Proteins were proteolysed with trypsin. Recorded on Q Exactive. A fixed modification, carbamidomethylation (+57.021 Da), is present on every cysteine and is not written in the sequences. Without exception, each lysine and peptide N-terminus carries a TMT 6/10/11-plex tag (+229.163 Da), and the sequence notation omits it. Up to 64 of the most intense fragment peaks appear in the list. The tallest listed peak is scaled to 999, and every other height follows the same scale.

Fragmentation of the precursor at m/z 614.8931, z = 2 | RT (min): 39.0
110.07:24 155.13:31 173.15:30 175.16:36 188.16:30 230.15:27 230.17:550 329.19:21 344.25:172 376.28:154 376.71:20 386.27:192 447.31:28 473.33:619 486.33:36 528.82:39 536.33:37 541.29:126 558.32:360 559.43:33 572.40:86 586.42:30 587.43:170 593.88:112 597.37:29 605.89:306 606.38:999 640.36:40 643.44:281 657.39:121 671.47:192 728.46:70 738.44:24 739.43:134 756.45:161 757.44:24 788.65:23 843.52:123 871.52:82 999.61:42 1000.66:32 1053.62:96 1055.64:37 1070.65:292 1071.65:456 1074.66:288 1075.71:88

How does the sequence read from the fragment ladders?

Precursor m/z 614.8931, charge 2+, neutral mass 1227.772 Da.

y series, reading in from the C-terminus, initial value water plus a proton (19.018):
y1 376.28: +357.26 = K(+229.16)
y2 473.33: +97.05 = P
y3 572.40: +99.07 = V
y4 671.47: +99.07 = V
y6 843.52: +172.05 = a gap that could be D + G
From the last y ion up to MH+: 385.26 = R with the terminal +229.16

b-ion ladder, read starting at the N-terminus, from a single proton (1.007):
b1 386.27: +385.26 = R with the terminal +229.16
b3 558.32: +172.05 = a gap that could be D + G
b4 657.39: +99.07 = V
b5 756.45: +99.06 = V
Interval from the last b ion to the full peptide (MH+ less H2O): 454.32 = a gap that could be K(+229.16) + P

Sequence with mass gaps: R<gap 172.05>VVPK.

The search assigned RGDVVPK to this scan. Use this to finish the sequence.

GD weighs 172.048, for the gap of 172.05.
Total: 1227.771 Da calculated, 1227.772 Da from the precursor.

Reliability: 0.95
What each peak is:
230.17 → tag ion
329.19 → b4++
376.28 → y1
386.27 → b1
473.33 → y2
541.29 → b3-NH3
558.32 → b3
572.40 → y3
605.89 → p-H2O++
606.38 → p-NH3++
640.36 → b4-NH3
657.39 → b4
671.47 → y4
728.46 → a5
738.44 → b5-H2O
739.43 → b5-NH3
756.45 → b5
843.52 → y6